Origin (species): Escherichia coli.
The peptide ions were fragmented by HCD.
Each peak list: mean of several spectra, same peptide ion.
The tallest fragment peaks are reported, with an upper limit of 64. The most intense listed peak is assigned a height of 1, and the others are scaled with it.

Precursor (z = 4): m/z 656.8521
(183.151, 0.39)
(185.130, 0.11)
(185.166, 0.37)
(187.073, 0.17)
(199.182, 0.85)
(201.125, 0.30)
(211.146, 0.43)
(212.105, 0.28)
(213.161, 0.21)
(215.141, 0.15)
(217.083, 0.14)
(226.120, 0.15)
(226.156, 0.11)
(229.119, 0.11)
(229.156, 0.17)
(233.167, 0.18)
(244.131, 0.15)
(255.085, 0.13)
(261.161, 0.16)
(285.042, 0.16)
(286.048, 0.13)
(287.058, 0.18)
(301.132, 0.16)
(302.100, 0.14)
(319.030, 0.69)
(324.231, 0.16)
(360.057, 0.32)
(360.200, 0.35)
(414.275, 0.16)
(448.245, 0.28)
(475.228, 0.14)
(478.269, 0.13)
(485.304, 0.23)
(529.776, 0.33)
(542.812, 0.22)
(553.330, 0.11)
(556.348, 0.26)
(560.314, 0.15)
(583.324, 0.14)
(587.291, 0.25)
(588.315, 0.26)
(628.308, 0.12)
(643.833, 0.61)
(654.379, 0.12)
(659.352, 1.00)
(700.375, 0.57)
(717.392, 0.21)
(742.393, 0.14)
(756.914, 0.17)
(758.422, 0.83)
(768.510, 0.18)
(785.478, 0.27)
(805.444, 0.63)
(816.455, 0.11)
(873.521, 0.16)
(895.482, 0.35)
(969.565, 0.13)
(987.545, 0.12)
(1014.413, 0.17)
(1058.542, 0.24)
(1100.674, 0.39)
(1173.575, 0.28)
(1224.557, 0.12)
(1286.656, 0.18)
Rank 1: ERLLLSEACPLILDYHVALDNAR
Chance of being right: 99%
PTMs: none | Chemical formula: C116H190N32O35S | Calculated monoisotopic mass: 2623.3792 Da | Share of listed intensity explained: 51% | Bonds covered: 12 of 22 | Protein: Adenylosuccinate synthetase (purA, P0A7D4) | Organism: Escherichia coli
Peak assignments:
  659.352 y6
  758.422 y7
  805.444 y14++
  643.833 y11++
  700.375 y12++
  211.146 internal-PL
  183.151 internal-PL-CO
  360.200 y3
  895.482 y8
  529.776 y9++
  201.125 internal-LS
  448.245 y8++
  1173.575 y10
  588.315 y5
  587.291 y10++
  1058.542 y9
  717.392 b19+++
  1286.656 y11
  756.914 y13++
  301.132 internal-YH
  324.231 internal-PLI
  217.083 internal-SE
  475.228 y4
  185.130 internal-AL
  229.119 internal-LD